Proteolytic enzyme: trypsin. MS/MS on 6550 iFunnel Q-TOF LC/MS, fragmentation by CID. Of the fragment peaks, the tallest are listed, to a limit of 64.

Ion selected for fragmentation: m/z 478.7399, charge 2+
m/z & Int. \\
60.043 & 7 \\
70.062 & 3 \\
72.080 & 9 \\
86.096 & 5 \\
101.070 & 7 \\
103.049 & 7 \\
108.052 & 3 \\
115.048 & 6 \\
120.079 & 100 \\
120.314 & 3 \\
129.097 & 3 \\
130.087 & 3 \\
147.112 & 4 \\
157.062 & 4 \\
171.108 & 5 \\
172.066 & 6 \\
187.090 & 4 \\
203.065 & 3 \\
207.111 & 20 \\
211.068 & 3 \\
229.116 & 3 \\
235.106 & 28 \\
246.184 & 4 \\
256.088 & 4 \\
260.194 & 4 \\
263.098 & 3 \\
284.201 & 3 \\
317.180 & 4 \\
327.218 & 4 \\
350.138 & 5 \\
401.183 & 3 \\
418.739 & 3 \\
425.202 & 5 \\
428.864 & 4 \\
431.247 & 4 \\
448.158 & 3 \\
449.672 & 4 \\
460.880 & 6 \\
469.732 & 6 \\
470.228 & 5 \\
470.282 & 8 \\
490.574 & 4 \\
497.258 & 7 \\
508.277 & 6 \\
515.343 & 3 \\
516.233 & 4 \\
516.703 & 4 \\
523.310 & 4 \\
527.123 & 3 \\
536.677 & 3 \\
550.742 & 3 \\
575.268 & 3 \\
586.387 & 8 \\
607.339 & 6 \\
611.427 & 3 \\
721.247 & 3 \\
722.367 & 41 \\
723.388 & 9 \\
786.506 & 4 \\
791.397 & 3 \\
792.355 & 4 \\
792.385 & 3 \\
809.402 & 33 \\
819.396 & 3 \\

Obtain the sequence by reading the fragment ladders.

With m/z 478.7399 and charge 2+, the precursor has a neutral mass of 955.465 Da.

The y series goes from the C-terminus, and its starting value is water plus a proton (19.018):
y1 147.112: +128.094 = K
y2 246.184: +99.072 = V
y4 508.277: +262.093 = a gap that may be D + F, or M + M (this step gives no order)
y5 607.339: +99.062 = V
y6 722.367: +115.028 = D
y7 809.402: +87.035 = S
Mass difference, last y ion to MH+: 147.07 = F

b-ion ladder, read starting at the N-terminus, from a single proton (1.007):
b2 235.106: +234.099 = a gap that may be A + Y, or F + S, or H + P (this step gives no order)
b3 350.138: +115.032 = D

Reading, N- to C-terminus: FSDV{262.093}VK (unresolved stretches are given as masses).

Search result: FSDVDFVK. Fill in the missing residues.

DF weighs 262.095, for the gap of 262.093.
Peptide mass: 955.465 Da (calculated).

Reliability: confident
Matched peaks: 147.11 [y1] | 246.18 [y2] | 508.28 [y4] | 607.34 [y5] | 722.37 [y6] | 809.40 [y7] | 235.11 [b2] | 350.14 [b3] | 130.09 [y1-NH3] | 791.40 [y7-H2O] | 792.39 [y7-NH3] | 792.36 [b7-H2O] | 207.11 [a2] | 469.73 [precursor-H2O 2+] | 470.23 [precursor-NH3 2+] | 203.07 [internal SD] | 60.04 [imm. S] | 72.08 [imm. V] | 120.08 [imm. F]